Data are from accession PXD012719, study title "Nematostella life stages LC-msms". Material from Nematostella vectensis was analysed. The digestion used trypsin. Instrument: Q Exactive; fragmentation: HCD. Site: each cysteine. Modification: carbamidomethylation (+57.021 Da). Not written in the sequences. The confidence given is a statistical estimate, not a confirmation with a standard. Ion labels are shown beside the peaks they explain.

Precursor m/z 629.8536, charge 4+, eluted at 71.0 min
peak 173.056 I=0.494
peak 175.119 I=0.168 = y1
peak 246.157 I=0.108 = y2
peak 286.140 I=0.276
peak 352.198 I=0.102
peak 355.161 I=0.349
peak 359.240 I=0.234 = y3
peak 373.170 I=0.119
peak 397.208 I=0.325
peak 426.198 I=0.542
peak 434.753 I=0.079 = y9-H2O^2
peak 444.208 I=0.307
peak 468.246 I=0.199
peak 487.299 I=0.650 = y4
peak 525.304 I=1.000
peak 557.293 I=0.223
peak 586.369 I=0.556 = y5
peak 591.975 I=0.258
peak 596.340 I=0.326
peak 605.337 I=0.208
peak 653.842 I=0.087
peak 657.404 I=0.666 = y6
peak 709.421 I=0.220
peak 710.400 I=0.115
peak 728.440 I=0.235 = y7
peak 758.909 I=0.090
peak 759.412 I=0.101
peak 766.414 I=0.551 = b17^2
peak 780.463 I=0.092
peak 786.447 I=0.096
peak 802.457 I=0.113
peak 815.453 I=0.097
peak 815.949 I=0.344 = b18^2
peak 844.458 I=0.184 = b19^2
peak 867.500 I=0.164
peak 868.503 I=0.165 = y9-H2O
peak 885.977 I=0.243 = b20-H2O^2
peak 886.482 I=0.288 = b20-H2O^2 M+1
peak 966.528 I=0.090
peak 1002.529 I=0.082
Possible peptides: {"LGAKPGETVLVHGASGGVGTAAVQIAR": "fairly confident"}
Modified residues: none
Chemical formula: C109H186N34O34
Calculated monoisotopic mass: 2515.3871 Da
Intensity explained: 42%
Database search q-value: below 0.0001
Protein's organism: Nematostella vectensis
Neutral mass: 2515.385 Da
Residues the ladder does not order: L1-G17